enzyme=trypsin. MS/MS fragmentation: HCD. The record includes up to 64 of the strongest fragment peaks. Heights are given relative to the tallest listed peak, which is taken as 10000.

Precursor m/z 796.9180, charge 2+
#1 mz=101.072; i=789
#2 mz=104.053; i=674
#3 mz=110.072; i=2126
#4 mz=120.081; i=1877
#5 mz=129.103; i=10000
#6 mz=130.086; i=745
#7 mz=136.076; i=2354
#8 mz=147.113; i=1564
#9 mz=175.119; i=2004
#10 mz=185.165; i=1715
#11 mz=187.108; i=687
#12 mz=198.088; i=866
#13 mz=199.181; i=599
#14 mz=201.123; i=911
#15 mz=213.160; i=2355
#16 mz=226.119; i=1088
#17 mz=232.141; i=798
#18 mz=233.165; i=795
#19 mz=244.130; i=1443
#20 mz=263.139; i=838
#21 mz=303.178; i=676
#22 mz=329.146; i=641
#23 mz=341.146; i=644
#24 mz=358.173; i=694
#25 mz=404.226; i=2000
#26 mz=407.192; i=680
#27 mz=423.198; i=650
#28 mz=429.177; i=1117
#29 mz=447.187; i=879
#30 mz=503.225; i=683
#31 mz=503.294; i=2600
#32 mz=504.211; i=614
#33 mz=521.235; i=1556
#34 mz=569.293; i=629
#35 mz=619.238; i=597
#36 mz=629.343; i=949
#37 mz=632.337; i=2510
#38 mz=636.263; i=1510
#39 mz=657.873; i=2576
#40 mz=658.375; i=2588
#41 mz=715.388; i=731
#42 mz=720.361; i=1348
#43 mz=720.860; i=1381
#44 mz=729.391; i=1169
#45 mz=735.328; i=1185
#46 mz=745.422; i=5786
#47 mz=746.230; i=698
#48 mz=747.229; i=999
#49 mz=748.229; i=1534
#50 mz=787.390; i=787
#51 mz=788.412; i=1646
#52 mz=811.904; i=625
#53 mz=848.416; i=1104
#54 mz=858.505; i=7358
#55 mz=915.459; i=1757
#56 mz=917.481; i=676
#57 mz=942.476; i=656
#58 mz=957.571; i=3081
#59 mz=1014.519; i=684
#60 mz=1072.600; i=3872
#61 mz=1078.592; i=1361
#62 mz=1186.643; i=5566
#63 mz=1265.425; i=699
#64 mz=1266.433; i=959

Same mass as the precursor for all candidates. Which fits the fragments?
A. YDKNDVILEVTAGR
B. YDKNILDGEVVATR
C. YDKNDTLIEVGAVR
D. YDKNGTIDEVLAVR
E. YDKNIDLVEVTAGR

Option A, YDKNDVILEVTAGR. Tally of matched b and y ions: 18 for A, 7 for B, 9 for C, 7 for D and 12 for E.

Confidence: near certain, 99%
Marked peaks: 858.51 is y8, 745.42 is y7, 1186.64 is y11, 1072.60 is y10, 957.57 is y9, 503.29 is y5, 658.38 is y12++ isotope, 657.87 is y12++, 632.34 is y6, 213.16 is internal-VI, 136.08 is imm Y, 175.12 is y1, 404.23 is y4, 185.17 is internal-VI-CO, 788.41 is prec-NH3++, 521.24 is b4, 636.26 is b5, 244.13 is internal-DK, 735.33 is b6, 848.42 is b7, 201.12 is internal-VT, 232.14 is y2, 715.39 is y13++, 358.17 is internal-DKN, 503.23 is b4-H2O, 407.19 is b3, 303.18 is y3, 329.15 is internal-NDV, 504.21 is b4-NH3, 619.24 is b5-NH3